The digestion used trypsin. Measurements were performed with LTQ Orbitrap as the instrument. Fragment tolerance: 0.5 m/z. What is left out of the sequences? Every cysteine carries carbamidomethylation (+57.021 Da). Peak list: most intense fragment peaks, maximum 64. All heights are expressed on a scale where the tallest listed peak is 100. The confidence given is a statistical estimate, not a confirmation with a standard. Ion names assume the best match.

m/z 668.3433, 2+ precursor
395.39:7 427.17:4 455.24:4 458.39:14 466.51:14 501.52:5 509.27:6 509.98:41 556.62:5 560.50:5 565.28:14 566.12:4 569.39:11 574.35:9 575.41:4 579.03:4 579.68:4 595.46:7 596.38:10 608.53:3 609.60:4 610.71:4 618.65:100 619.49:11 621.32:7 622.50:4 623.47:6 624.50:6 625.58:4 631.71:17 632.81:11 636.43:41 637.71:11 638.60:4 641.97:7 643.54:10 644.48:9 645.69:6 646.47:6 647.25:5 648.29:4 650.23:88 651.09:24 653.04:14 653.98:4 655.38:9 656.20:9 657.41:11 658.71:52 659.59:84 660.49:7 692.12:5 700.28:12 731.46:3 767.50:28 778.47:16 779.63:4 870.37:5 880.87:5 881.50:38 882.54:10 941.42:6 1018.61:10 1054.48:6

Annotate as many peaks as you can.
395.39: y3 +LTR[Label:13C(6)]
636.43: y6 +GLA
767.50: y7 +M
881.50: y8 +N
1018.61: y9 +H
509.98: y9++
574.35: y10++ +E
455.24: b4
569.39: b5 +N
700.28: b6 +M
870.37: b8 +GL
941.42: b9 +A
1054.48: b10 +L
659.59: precursor-H2O++
882.54: y8 iso1

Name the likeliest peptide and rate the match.
STEHNMGLALTR[Label:13C(6)]
Assignment confidence: 99%